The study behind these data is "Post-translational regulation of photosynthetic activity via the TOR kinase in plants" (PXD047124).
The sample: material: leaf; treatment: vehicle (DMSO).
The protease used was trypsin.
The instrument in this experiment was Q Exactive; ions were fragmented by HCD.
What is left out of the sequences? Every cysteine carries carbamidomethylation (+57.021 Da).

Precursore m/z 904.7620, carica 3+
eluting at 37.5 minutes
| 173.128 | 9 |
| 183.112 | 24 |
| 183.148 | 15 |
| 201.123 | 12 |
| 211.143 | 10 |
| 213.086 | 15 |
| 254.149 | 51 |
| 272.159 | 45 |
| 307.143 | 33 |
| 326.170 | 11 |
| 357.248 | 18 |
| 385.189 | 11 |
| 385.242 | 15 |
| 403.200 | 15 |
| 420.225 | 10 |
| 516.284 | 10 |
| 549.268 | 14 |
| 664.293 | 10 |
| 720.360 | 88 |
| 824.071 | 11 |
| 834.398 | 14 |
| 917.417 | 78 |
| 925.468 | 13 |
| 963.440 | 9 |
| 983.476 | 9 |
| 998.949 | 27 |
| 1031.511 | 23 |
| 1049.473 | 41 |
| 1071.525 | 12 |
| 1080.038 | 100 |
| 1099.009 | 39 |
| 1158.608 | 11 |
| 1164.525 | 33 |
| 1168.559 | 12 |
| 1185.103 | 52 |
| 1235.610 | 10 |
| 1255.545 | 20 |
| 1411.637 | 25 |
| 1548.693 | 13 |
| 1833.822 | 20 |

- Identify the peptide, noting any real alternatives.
  LAALM[+15.9949]VTYPSTHGVYEEGIDEICK - 0.85

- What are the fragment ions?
  173.128 is int. VT-CO; 183.112 is int. VT-H2O; 201.123 is int. VT; 307.143 is y2+; 403.200 is y3-NH3+; 420.225 is y3+; 516.284 is b5+; 549.268 is y4+; 664.293 is y5+; 720.360 is b14-H2O++; 834.398 is y7+; 917.417 is y16++; 963.440 is y8+; 998.949 is y17++; 1049.473 is y18++; 1099.009 is y19++; 1255.545 is y10+; 1411.637 is y12+; 1548.693 is y13+; 1833.822 is y16+

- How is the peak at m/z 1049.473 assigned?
  m/z 1049.473 is due to y18++, that is, the last 18 residues (TYPSTHGVYEEGIDEICK), charge 2+.

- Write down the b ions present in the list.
  b5.

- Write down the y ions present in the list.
  y2, y3, y4, y5, y7, y8, y10, y12, y13, y16, y17, y18 and y19.

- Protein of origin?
  Glycine cleavage system P protein (LOC104243601, A0A1U7YE93, Nicotiana sylvestris), residues 719 to 742 (other genes whose proteins hold it: 2).